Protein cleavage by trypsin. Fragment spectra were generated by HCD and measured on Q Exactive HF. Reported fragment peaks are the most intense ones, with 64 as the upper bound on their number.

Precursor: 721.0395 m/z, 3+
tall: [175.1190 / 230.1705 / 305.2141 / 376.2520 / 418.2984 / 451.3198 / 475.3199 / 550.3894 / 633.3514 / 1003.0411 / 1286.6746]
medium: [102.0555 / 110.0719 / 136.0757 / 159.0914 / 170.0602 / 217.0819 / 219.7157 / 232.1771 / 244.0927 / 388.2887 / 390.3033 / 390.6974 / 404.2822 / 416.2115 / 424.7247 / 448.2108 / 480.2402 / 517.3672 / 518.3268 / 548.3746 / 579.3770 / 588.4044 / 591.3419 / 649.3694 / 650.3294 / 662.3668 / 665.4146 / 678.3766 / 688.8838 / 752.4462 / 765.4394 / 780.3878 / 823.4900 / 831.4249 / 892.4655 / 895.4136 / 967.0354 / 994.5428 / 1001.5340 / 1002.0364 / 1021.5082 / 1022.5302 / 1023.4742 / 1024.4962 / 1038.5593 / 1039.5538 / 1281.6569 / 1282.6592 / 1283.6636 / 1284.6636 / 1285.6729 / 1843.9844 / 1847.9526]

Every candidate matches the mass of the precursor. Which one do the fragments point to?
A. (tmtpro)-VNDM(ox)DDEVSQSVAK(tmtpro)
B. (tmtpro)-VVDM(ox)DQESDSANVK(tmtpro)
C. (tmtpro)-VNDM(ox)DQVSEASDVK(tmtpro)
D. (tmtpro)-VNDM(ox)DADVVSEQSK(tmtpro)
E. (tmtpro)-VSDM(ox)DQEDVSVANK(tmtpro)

C ((tmtpro)-VNDM(ox)DQVSEASDVK(tmtpro)). b and y ions that find a matching peak: 6 for A, 4 for B, 12 for C, 6 for D and 2 for E.

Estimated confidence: 99%
Explained peaks: 102.0555 imm(E); 305.2141 whole tag; 404.2822 b1; 451.3198 y1; 518.3268 b2; 550.3894 y2; 633.3514 b3; 665.4146 y3; 752.4462 y4; 780.3878 b4; 823.4900 y5; 895.4136 b5; 1022.5302 y7-17; 1023.4742 b6; 1039.5538 y7